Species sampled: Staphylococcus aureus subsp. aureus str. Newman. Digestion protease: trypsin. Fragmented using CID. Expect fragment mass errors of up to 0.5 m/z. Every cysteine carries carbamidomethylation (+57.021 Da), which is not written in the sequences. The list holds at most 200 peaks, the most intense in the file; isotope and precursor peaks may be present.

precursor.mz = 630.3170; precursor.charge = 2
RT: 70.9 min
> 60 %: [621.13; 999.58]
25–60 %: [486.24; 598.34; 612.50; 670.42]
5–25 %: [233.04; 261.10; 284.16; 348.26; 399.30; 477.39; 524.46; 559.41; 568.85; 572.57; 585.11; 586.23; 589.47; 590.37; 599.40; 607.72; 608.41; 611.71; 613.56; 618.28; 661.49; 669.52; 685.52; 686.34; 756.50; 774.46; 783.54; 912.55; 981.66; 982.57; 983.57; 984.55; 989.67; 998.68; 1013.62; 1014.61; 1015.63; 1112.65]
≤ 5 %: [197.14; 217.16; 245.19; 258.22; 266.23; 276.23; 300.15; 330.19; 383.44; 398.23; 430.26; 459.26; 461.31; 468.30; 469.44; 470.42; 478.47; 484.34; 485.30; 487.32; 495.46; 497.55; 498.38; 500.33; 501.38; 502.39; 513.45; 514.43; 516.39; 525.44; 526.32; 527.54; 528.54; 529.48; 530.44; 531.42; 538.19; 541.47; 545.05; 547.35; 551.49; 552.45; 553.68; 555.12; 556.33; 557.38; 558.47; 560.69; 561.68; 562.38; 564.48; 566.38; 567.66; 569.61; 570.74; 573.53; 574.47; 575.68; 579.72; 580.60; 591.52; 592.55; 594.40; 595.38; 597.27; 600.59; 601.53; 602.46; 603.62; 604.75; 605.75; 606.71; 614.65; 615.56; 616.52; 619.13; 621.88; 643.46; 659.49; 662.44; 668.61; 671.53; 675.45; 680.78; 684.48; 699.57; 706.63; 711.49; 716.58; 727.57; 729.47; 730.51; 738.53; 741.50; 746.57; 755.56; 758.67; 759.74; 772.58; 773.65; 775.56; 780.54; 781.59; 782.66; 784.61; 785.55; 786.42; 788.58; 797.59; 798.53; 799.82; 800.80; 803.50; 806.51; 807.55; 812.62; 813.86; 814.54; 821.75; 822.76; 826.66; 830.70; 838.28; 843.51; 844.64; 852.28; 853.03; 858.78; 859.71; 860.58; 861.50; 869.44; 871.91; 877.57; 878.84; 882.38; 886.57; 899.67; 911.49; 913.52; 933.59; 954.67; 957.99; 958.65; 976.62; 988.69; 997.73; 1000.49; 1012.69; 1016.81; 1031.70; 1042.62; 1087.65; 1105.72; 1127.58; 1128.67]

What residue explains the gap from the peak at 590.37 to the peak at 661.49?
Difference 71.12, in line with alanine (A) (residue mass 71.04).

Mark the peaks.
261.10 → b2
284.16 → y2
330.19 → b3-H2O
348.26 → b3
399.30 → y3
459.26 → b4-H2O
477.39 → b4
478.47 → b4 iso1
486.24 → y4
487.32 → y4 iso1
590.37 → b5
591.52 → b5 iso1
599.40 → y5
600.59 → y5 iso1
621.13 → parent-H2O++
661.49 → b6
662.44 → b6 iso1
670.42 → y6
671.53 → y6 iso1
756.50 → b7-H2O
774.46 → b7
775.56 → b7 iso1
783.54 → y7
784.61 → y7 iso1
843.51 → b8-H2O
861.50 → b8
912.55 → y8
913.52 → y8 iso1
976.62 → b9
981.66 → y9-H2O
999.58 → y9
1000.49 → y9 iso1
1112.65 → y10

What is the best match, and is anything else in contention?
{"M[Oxidation]LSEIAISDEK[Label:13C(6)15N(2)]": "confident"}